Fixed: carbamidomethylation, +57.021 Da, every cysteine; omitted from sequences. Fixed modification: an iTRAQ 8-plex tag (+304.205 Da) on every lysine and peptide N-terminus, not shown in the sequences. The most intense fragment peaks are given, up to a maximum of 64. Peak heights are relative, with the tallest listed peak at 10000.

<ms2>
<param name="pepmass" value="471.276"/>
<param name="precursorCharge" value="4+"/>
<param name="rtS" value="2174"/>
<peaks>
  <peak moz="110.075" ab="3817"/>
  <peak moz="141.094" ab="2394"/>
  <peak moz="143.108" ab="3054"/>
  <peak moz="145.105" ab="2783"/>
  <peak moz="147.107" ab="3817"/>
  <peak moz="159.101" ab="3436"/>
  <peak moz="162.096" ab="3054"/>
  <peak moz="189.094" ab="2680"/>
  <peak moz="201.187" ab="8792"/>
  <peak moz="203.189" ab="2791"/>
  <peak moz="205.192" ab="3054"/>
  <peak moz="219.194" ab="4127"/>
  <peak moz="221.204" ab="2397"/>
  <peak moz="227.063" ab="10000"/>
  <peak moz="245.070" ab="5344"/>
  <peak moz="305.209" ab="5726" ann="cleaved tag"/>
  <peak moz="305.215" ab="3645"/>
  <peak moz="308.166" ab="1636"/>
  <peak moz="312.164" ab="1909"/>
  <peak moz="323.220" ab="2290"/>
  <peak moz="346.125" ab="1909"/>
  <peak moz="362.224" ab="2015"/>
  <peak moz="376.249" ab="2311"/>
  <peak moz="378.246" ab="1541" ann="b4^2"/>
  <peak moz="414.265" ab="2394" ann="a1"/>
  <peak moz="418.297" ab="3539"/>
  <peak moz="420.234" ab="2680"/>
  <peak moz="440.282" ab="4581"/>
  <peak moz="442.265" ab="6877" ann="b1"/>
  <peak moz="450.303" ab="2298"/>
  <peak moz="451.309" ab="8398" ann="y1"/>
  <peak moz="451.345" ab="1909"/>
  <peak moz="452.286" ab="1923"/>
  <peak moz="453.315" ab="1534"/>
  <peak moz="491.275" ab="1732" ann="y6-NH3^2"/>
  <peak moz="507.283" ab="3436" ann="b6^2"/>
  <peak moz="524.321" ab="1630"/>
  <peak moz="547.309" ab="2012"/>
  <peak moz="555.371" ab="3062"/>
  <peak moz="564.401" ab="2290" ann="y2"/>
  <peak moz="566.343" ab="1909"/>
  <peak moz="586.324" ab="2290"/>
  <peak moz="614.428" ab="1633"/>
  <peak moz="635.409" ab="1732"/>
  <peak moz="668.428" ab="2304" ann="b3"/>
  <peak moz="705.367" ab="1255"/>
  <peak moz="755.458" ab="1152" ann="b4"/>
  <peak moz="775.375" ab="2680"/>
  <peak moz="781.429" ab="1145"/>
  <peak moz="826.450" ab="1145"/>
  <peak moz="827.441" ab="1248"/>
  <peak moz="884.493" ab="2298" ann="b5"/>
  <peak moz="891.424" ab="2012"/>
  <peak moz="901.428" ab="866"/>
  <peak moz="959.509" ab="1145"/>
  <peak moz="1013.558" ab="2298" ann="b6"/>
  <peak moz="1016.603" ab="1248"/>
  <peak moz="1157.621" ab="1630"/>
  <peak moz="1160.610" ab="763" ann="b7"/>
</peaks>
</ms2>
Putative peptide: HIISEEFSALK
ID confidence: 90%
PTMs: only the fixed ones | Chemical formula: C72[13C]14H140N20[15N]2O24 | Calculated mass: 1881.0821 Da | Share of listed intensity explained: 25% | Cleavages seen: 8 of 10 | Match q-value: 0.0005 | Organism: Felis catus

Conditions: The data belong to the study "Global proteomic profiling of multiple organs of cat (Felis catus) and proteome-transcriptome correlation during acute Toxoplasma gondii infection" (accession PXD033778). The sample was sourced from Felis catus. Sample details: time: 7 days post-infection. Proteins were proteolysed with trypsin. Recorded on TripleTOF 5600.